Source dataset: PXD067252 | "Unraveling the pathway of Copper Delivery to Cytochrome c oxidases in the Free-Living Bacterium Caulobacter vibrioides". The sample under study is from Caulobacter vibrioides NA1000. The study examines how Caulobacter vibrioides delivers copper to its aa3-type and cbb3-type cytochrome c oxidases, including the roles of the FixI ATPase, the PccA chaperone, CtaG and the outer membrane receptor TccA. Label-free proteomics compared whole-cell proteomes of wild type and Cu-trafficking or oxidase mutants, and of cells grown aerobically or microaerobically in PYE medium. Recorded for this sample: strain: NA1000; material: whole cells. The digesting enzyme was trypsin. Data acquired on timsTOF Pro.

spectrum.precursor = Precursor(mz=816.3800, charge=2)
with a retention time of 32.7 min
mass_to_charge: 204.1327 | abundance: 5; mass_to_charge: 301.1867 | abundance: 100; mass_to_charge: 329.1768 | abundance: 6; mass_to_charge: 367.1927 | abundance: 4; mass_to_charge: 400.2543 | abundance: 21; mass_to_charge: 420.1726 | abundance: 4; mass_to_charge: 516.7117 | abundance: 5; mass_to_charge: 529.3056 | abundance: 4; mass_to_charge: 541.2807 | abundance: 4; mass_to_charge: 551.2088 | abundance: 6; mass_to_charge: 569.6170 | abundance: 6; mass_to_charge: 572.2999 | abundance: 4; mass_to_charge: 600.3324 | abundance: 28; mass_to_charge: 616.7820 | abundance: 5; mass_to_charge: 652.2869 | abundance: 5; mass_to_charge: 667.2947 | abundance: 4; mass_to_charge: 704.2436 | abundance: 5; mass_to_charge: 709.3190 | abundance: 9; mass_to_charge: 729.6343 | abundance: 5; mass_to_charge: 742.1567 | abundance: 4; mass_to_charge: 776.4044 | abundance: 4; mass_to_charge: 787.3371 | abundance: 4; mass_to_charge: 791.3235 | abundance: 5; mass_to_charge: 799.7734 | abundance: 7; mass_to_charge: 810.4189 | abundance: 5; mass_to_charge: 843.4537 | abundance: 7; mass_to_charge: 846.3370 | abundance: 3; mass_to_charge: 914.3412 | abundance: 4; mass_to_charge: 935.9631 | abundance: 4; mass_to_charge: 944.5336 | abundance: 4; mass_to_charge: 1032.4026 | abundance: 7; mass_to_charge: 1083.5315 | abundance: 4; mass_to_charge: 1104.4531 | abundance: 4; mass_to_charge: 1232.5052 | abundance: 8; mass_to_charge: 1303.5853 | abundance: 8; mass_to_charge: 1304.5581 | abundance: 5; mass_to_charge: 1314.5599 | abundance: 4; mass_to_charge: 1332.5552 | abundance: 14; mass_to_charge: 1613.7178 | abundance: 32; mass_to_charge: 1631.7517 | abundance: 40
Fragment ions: {"y2+": 204.1327, "y3+": 301.1867, "b3+": 329.1768, "y4+": 400.2543, "b9++": 516.7117, "y5+": 529.3056, "y10++": 541.2807, "b5+": 551.2088, "y6+": 600.3324, "y11++": 616.7820, "y12++": 652.2869, "b8+": 846.3370, "b9+": 1032.4026, "b11+": 1232.5052, "y12+": 1303.5853, "b12-NH3+": 1314.5599, "parent+": 1631.7517}
Top candidate: NTLAC(+47.98)THGWAEVPGK (0.90)
PTMs: trioxidation on C5
Formula: C69H106N20O24S
Theoretical neutral mass: 1630.7410 Da
Precursor error: +2.8 ppm
Backbone bonds with an ion: 9 of 14
Organism: Caulobacter vibrioides
Observed mass: 1630.745 Da
Residues whose order the peaks leave open: N1-L3, T6-G8, G14-K15